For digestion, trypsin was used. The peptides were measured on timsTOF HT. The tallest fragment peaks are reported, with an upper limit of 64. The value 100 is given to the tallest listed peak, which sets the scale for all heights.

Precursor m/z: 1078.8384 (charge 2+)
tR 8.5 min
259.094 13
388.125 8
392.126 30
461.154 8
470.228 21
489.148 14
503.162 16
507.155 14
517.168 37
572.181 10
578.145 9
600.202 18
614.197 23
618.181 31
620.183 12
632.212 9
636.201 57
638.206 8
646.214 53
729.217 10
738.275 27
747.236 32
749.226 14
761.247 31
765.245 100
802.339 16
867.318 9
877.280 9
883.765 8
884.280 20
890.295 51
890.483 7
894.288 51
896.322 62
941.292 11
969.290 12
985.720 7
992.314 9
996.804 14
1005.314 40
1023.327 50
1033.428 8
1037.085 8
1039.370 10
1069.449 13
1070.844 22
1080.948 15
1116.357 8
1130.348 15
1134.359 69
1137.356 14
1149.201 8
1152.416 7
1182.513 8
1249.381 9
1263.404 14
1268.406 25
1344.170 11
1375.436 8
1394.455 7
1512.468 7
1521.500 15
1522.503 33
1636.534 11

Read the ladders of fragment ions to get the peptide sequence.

The precursor sits at m/z 1078.8384 with charge 2+, so the neutral mass is 2155.662 Da.

y ladder (C-terminus first), start = water + proton (19.018):
y(n) 392.126: +373.108 = residues left unassigned
y(n) 636.201: +244.075 = a gap that may be D + E, or M(+15.99) + P (this step gives no order)
y(n) 765.245: +129.044 = E
y(n) 894.288: +129.043 = E
y(n) 1023.327: +129.039 = E
Remaining mass between the last y ion and MH+: 1133.34 = residues left unassigned

b ions: N-terminus first, starting mass one proton (1.007):
b2 259.094: +258.087 = a mass that would fit E + E
b4 517.168: +258.074 = a mass that would fit E + E
b5 646.214: +129.046 = E
b6 761.247: +115.033 = D
b7 890.295: +129.048 = E
b8 1005.314: +115.019 = D
b9 1134.359: +129.045 = E
b10 1263.404: +129.045 = E
b12 1521.500: +258.096 = a mass that would fit E + E
b13 1636.534: +115.034 = D

From b 1636.534, y 392.126 and the neutral mass: 129.02 = E

Together the steps give {258.087}{258.074}EDEDEEEEDE{373.108}, with each open stretch written as its mass.

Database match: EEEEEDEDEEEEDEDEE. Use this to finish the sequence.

EE accounts for the 258.087 gap (calc. 258.085).
EE accounts for the 258.074 gap (calc. 258.085).
DEE accounts for the 373.108 gap (calc. 373.112).
Total: 2155.672 Da calculated, 2155.662 Da from the precursor.

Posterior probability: 0.99
Annotated peaks: 765.25 y6+; 1134.36 b9+; 636.20 y5+; 646.21 b5+; 890.30 b7+; 894.29 y7+; 1023.33 y8+; 1005.31 b8+; 517.17 b4+; 747.24 y6-H2O+; 761.25 b6+; 618.18 y5-H2O+; 392.13 y3+; 503.16 y4-H2O+; 1521.50 b12+; 1263.40 b10+; 489.15 int EDED; 259.09 b2+; 1636.53 b13+; 1249.38 y10-H2O+; 1116.36 b9-H2O+